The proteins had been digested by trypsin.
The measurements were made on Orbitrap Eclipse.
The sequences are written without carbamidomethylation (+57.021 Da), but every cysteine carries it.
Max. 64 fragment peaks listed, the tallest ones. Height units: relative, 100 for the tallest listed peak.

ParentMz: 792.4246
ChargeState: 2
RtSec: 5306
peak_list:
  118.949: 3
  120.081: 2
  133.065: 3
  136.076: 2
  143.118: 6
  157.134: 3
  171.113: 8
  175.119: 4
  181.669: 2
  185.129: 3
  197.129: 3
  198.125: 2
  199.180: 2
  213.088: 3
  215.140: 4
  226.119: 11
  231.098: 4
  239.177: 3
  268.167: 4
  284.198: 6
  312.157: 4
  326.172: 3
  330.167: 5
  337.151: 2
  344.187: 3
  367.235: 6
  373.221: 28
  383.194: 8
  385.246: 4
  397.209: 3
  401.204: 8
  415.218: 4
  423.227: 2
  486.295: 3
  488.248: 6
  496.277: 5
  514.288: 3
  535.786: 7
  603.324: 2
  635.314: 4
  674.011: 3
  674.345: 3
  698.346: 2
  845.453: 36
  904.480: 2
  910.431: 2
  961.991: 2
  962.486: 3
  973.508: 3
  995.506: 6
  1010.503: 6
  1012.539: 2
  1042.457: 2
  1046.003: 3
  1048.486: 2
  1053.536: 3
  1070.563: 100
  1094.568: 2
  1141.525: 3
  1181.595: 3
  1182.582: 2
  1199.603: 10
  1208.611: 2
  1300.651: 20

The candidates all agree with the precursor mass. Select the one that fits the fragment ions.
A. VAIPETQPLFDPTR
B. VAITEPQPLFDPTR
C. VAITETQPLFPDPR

Choice B (VAITEPQPLFDPTR). b and y ions that find a matching peak: 10 for A, 15 for B and 9 for C.

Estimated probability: 0.99
Annotation:
- immonium F, 120.081
- a2, 143.118
- AI-CO internal, 157.134
- b2, 171.113
- y1, 175.119
- AI internal, 185.129
- IT-H2O internal, 197.129
- PQ-CO internal, 198.125
- DP internal, 213.088
- IT internal, 215.140
- PQ internal, 226.119
- TE internal, 231.098
- b3, 284.198
- b4-H2O, 367.235
- y3, 373.221
- b4, 385.246
- AITE internal, 415.218
- y7^2, 423.227
- a5, 486.295
- y4, 488.248
- b5-H2O, 496.277
- b5, 514.288
- y9^2, 535.786
- y5, 635.314
- y7, 845.453
- y8, 973.508
- y9-NH3, 1053.536
- y9, 1070.563
- y10-H2O, 1181.595
- y10-NH3, 1182.582
- y10, 1199.603
- y11, 1300.651